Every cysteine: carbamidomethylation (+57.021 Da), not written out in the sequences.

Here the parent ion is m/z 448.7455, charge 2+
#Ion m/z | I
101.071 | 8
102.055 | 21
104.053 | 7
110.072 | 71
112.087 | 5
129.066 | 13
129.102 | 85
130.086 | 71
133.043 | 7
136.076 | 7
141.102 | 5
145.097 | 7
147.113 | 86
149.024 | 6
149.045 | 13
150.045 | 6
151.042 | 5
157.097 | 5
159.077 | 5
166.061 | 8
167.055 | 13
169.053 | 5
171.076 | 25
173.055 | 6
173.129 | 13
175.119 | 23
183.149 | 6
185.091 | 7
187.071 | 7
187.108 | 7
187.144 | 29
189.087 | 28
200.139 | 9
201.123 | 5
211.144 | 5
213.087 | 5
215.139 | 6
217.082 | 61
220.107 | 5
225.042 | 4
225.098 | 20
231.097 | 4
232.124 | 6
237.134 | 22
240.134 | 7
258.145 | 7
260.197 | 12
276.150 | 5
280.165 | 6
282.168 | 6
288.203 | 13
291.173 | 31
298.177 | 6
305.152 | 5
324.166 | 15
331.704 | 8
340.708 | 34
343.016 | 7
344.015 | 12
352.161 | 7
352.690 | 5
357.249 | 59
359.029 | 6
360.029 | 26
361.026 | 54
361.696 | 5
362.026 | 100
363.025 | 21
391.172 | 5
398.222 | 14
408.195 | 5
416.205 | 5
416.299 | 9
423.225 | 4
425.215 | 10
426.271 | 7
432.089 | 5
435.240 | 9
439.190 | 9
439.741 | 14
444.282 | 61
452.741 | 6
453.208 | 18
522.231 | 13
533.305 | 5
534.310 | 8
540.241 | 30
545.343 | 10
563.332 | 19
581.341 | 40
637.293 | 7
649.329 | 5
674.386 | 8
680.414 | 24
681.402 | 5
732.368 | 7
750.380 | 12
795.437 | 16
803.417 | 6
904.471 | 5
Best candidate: TDVHSPLK
How sure: 0.99
Mods: none | Elemental formula: C39H65N11O13 | Mass error: +0.1 ppm | Share of listed intensity explained: 59% | Bond coverage: 7 of 7 | From protein: Membrane metallo-endopeptidase-like 1 (MMEL1, Q495T6) | Residues: 738-745 | Organism: Homo sapiens | Neutral mass: 895.476 Da | Order not shown by the fragments: none
Identified fragments: imm H (110.07) | y_1-H2O (129.10) | y_1-NH3 (130.09) | y_1 (147.11) | int SP-CO (157.10) | int PL-CO (183.15) | int SP (185.09) | a_2 (189.09) | int PL (211.14) | b_2 (217.08) | int HS (225.10) | int VH (237.13) | y_2 (260.20) | int SPL-H2O (280.17) | y_5-H2O++ (282.17) | y_5++ (291.17) | int SPL (298.18) | int VHS (324.17) | y_6-H2O++ (331.70) | y_6++ (340.71) | int DVH (352.16) | y_3 (357.25) | y_7++ (398.22) | a_4 (425.22) | y_4-H2O (426.27) | int DVHS (439.19) | p-H2O++ (439.74) | y_4 (444.28) | b_4 (453.21) | b_5-H2O (522.23) | b_5 (540.24) | y_5-H2O (563.33) | y_5 (581.34) | b_6 (637.29) | y_6 (680.41) | b_7-H2O (732.37) | b_7 (750.38) | y_7 (795.44)

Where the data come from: Sample source (organism): Homo sapiens. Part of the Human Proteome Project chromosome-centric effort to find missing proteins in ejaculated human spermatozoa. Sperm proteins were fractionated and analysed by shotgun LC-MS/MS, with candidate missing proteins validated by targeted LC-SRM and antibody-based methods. The sample: material: ejaculated spermatozoa. Cleaved with trypsin. Spectra were acquired by HCD fragmentation.